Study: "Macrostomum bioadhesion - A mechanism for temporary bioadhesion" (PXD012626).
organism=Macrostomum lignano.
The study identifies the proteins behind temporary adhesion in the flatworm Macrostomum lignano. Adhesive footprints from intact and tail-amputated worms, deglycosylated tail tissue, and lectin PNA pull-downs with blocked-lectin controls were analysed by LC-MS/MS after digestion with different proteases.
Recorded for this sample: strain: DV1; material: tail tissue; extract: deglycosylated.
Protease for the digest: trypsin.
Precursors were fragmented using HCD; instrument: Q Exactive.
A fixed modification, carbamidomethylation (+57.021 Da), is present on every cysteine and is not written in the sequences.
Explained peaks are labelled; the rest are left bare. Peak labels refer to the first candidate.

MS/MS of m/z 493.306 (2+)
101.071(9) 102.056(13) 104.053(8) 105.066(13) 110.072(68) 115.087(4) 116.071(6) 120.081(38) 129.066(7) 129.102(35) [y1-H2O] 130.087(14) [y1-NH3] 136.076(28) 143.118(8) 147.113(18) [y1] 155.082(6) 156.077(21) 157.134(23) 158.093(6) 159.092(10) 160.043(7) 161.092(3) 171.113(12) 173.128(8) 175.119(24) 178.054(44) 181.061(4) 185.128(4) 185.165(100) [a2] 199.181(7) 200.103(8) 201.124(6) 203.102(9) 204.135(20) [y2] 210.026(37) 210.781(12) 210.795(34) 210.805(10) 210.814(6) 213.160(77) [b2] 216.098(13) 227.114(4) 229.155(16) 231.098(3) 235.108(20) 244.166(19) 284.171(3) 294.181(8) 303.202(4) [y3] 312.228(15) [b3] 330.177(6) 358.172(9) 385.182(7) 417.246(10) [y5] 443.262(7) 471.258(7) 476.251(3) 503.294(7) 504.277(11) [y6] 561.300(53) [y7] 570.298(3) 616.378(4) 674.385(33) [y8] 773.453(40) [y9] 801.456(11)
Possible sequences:
1. IVVIGSGGVGK	0.50
2. LVVLGSGGVGK	0.50
Measured neutral mass: 984.597 Da